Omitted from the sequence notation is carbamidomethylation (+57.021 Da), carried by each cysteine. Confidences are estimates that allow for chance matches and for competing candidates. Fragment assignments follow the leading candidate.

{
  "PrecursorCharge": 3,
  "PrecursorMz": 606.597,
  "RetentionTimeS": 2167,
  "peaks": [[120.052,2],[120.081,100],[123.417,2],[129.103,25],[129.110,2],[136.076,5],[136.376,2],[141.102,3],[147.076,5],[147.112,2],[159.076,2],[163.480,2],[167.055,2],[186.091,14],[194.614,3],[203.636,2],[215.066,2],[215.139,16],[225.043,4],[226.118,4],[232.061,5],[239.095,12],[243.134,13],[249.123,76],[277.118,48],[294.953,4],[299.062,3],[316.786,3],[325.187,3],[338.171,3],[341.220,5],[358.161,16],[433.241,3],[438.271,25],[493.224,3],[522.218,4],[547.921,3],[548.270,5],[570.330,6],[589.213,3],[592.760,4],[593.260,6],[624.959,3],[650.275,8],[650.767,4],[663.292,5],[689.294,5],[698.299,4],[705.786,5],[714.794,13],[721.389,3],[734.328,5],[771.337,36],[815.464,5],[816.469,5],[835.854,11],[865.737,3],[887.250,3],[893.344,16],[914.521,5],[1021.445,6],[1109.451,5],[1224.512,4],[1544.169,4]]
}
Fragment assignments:
147.112  y1 +K
771.337  y13++
835.854  y14++ +Q[Deamidated]
277.118  b2 +FQ[Deamidated]
129.103  y1-H2O
249.123  a2
159.076  SA internal
120.081  immonium F
136.076  immonium Y
Proposed peptides:
1. FQ[Deamidated]SACDSCYFIPHGK	55%
2. something unlisted	45%
Measured neutral mass: 1816.769 Da

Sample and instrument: Sample from Homo sapiens. Spectra were acquired by HCD fragmentation.